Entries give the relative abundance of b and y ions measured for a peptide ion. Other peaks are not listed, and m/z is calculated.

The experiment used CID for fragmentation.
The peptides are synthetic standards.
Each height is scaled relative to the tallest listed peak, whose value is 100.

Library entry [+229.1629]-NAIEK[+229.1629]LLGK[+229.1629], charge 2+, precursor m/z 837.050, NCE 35
344.213 34.0% b1
376.276 28.0% y1
415.250 46.0% b2
433.297 95.0% y2
507.821 11.0% b5^2+
508.865 61.0% y5^2+
528.334 32.0% b3
546.381 64.0% y3
564.363 25.0% b6^2+
573.387 17.0% y6^2+
620.905 42.0% b7^2+
629.929 21.0% y7^2+
649.416 20.0% b8^2+
657.377 63.0% b4
659.465 68.0% y4
665.447 44.0% y8^2+
1014.635 65.0% b5
1016.723 70.0% y5
1127.719 80.0% b6
1145.766 61.0% y6
1240.803 100.0% b7
1258.850 37.0% y7
1297.824 36.0% b8
1329.887 28.0% y8

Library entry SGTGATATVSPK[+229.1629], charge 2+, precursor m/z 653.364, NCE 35
374.167 2.0% b5
376.276 10.0% y1
466.784 2.0% y7^2+
473.328 70.0% y2
475.215 3.0% b6
502.303 1.0% y8^2+
546.252 7.0% b7
560.361 100.0% y3
581.337 1.0% y10^2+
609.848 2.0% y11^2+
647.299 5.0% b8
659.429 11.0% y4
746.368 18.0% b9
760.477 30.0% y5
831.514 13.0% y6
833.400 23.0% b10
930.453 1.0% b11
932.561 9.0% y7
1003.599 1.0% y8

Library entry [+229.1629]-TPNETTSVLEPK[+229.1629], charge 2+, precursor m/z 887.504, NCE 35
331.218 11.0% b1
376.276 14.0% y1
473.328 100.0% y2
542.314 2.0% b3
602.371 14.0% y3
616.850 1.0% y9^2+
671.356 9.0% b4
715.455 17.0% y4
722.398 3.0% y11^2+
772.404 6.0% b5
814.524 10.0% y5
873.452 6.0% b6
901.556 6.0% y6
960.484 5.0% b7
1002.603 7.0% y7
1059.552 14.0% b8
1103.651 8.0% y8
1172.636 19.0% b9
1232.694 1.0% y9
1301.679 69.0% b10
1346.736 1.0% y10
1398.731 1.0% b11
1443.789 21.0% y11

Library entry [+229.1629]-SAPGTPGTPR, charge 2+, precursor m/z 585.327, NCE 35
175.119 5.0% y1
272.172 8.0% y2
317.202 40.0% b1
373.219 1.0% y3
388.239 57.0% b2
427.230 2.0% y9^2+
430.241 1.0% y4
485.292 1.0% b3
527.294 25.0% y5
542.314 6.0% b4
628.341 3.0% y6
643.361 52.0% b5
685.363 5.0% y7
782.416 100.0% y8
797.435 7.0% b7
853.453 29.0% y9
898.483 34.0% b8
995.536 5.0% b9

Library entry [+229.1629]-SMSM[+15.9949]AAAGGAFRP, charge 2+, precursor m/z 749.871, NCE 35
272.172 2.0% y2
317.202 10.0% b1
373.701 1.0% y8^2+
419.240 4.0% y3
448.243 10.0% b2
490.277 3.0% y4
535.275 9.0% b3
547.299 5.0% y5
604.320 17.0% y6
675.357 16.0% y7
682.310 11.0% b4
692.339 100.0% b12^2+
753.347 1.0% b5
817.432 12.0% y9
824.384 9.0% b6
895.422 14.0% b7
952.443 7.0% b8
964.467 2.0% y10
1009.464 3.0% b9
1051.499 9.0% y11
1080.502 6.0% b10
1182.539 6.0% y12
1227.570 6.0% b11

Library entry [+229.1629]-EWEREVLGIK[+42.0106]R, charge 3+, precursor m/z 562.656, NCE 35
175.119 12.0% y1
314.711 2.0% y5^2+
345.224 9.0% y2
359.213 25.0% b1
364.245 1.0% y6^2+
415.722 22.0% b4^2+
428.766 1.0% y7^2+
458.309 12.0% y3
480.243 28.0% b5^2+
506.817 100.0% y8^2+
515.330 57.0% y4
529.777 13.0% b6^2+
545.292 56.0% b2
571.338 2.0% y9^2+
586.319 17.0% b7^2+
614.830 48.0% b8^2+
628.414 38.0% y5
671.372 47.0% b9^2+
674.335 41.0% b3
727.482 24.0% y6
856.525 19.0% y7
1228.652 1.0% b8

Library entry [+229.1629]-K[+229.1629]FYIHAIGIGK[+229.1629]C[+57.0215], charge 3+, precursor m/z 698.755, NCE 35
294.218 4.0% b1^2+
353.710 3.0% y4^2+
367.752 2.0% b2^2+
438.762 1.0% y6^2+
449.284 20.0% b3^2+
474.281 12.0% y7^2+
505.826 15.0% b4^2+
536.306 7.0% y2
542.810 7.0% y8^2+
574.355 100.0% b5^2+
587.428 10.0% b1
593.328 33.0% y3
599.352 7.0% y9^2+
609.874 89.0% b6^2+
666.416 79.0% b7^2+
680.884 14.0% y10^2+
706.412 9.0% y4
734.497 2.0% b2
751.468 20.0% b9^2+
754.418 1.0% y11^2+
763.433 58.0% y5
779.979 11.0% b10^2+
876.517 35.0% y6
897.560 7.0% b3
947.555 23.0% y7
958.608 14.0% b11^2+
1010.644 14.0% b4
1084.614 6.0% y8
1147.703 2.0% b5

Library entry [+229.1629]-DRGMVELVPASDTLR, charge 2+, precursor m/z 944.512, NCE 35
345.197 6.0% b1
389.251 33.0% y3
501.298 7.0% b2
504.278 2.0% y4
558.320 2.0% b3
565.315 4.0% b8^2+
591.310 2.0% y5
613.842 1.0% b9^2+
649.360 2.0% b10^2+
662.347 1.0% y6
689.360 2.0% b4
750.390 10.0% b12^2+
759.400 22.0% y7
772.417 100.0% y14^2+
788.429 5.0% b5
800.914 2.0% b13^2+
857.456 9.0% b14^2+
858.468 10.0% y8
917.471 19.0% b6
971.552 20.0% y9
1030.555 7.0% b7
1100.595 5.0% y10
1129.624 28.0% b8
1199.663 3.0% y11
1297.714 3.0% b10
1330.703 3.0% y12
1384.746 3.0% b11
1387.725 18.0% y13
1499.773 49.0% b12
1543.826 1.0% y14
1600.820 2.0% b13
1713.904 8.0% b14